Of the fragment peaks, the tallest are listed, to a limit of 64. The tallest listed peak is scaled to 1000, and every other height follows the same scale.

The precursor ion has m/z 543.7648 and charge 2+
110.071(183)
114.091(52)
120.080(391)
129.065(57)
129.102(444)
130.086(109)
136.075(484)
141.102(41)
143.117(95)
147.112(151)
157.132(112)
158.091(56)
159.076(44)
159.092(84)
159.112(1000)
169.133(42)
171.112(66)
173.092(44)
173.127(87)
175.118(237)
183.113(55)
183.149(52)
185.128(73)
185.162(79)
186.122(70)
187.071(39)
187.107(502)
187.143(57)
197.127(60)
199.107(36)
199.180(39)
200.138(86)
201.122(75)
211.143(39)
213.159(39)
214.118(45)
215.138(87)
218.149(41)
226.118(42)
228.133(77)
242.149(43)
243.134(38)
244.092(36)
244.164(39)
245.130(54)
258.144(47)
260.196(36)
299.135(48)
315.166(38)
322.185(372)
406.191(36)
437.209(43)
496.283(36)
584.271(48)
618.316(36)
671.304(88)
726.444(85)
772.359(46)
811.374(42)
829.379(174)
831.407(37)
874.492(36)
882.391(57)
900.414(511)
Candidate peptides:
* SVAGTSFDFR, 0.99
Modified residues: none | Calculated mass: 1085.5142 Da | Precursor mass error: +0.8 ppm | Bond coverage: 7 of 9 | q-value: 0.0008 | Precursor neutral mass: 1085.515 Da
Explained peaks:
110.071(183) ?
114.091(52) ?
120.080(391) imm(F)
129.065(57) int. AG
129.102(444) ?
130.086(109) ?
136.075(484) ?
141.102(41) ?
143.117(95) int. VA-CO
147.112(151) ?
157.132(112) ?
158.091(56) y1-NH3
159.076(44) int. GT
159.092(84) ?
159.112(1000) a2
169.133(42) ?
171.112(66) int. VA
173.092(44) ?
173.127(87) ?
175.118(237) y1
183.113(55) ?
183.149(52) ?
185.128(73) ?
185.162(79) ?
186.122(70) ?
187.071(39) ?
187.107(502) b2
187.143(57) ?
197.127(60) ?
199.107(36) ?
199.180(39) ?
200.138(86) ?
201.122(75) ?
211.143(39) ?
213.159(39) ?
214.118(45) ?
215.138(87) ?
218.149(41) ?
226.118(42) ?
228.133(77) int. VAG
242.149(43) ?
243.134(38) ?
244.092(36) ?
244.164(39) ?
245.130(54) ?
258.144(47) b3
260.196(36) ?
299.135(48) ?
315.166(38) b4
322.185(372) y2
406.191(36) y7-H2O²⁺
437.209(43) y3
496.283(36) ?
584.271(48) ?
618.316(36) ?
671.304(88) y5
726.444(85) ?
772.359(46) y6
811.374(42) y7-H2O
829.379(174) y7
831.407(37) ?
874.492(36) ?
882.391(57) ?
900.414(511) y8

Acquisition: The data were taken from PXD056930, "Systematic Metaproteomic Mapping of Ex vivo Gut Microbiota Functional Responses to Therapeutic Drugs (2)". Sample details: organism: human gut metagenome; material: feces (ex vivo cultured gut microbiota). Digestion of the proteins employed trypsin. Instrument used: Orbitrap Exploris 480. Fragmentation used: HCD.